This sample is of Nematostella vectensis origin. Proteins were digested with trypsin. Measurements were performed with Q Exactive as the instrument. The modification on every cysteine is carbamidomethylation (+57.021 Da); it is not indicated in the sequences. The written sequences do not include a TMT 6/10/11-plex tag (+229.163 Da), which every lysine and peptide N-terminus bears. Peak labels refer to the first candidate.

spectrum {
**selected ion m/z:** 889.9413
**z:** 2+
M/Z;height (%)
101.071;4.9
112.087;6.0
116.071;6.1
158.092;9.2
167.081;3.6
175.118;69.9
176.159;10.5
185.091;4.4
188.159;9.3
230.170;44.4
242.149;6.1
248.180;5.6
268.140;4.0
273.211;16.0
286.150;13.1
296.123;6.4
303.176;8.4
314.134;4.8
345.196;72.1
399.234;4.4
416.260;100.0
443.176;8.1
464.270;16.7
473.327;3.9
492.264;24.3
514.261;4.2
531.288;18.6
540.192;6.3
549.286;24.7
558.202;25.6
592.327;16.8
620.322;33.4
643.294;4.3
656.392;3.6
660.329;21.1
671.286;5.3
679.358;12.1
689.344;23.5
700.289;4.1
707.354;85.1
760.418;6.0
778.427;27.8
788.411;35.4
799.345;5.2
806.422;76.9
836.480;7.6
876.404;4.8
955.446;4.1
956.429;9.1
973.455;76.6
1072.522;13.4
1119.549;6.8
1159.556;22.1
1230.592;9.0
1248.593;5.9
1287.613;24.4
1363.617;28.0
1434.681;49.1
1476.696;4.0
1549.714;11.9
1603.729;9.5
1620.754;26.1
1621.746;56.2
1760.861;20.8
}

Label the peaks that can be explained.
y1 = 175.118, y2 = 303.176, y3 = 416.260, y4 = 531.288, y5 = 660.329, y7 = 876.404, y8 = 973.455, y9 = 1072.522, y10 = 1159.556, y11 = 1230.592, y12 = 1287.613, y13 = 1434.681, b1 = 345.196, b2 = 492.264, b3 = 549.286, b4 = 620.322, b5 = 707.354, b6 = 806.422, b9 = 1119.549, b10 = 1248.593, b11 = 1363.617, b12 = 1476.696, y1-17 = 158.092, y2-17 = 286.150, y3-17 = 399.234, y4-17 = 514.261, y8-18 = 955.446, y8-17 = 956.429, b5-18 = 689.344, b6-18 = 788.411, a2 = 464.270, a4 = 592.327, a5 = 679.358, a6 = 778.427, internal PS-18 = 167.081, internal PS = 185.091, internal LQ = 242.149, internal PSE-18 = 296.123, internal PSE = 314.134, internal PSEE = 443.176, internal PSEED = 558.202, internal PSEEDL = 671.286, imm(Q) = 101.071, imm(R-17) = 112.087, whole tag = 230.170

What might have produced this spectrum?
DFGASVPSEEDLQR [99%]

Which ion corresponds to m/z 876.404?
m/z 876.404 corresponds to y7, i.e. the last 7 residues (SEEDLQR), charge 1+.

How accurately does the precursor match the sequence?
The mass error is -0.3 ppm, as the calculated m/z is 889.9416.

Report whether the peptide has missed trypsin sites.
No site was missed.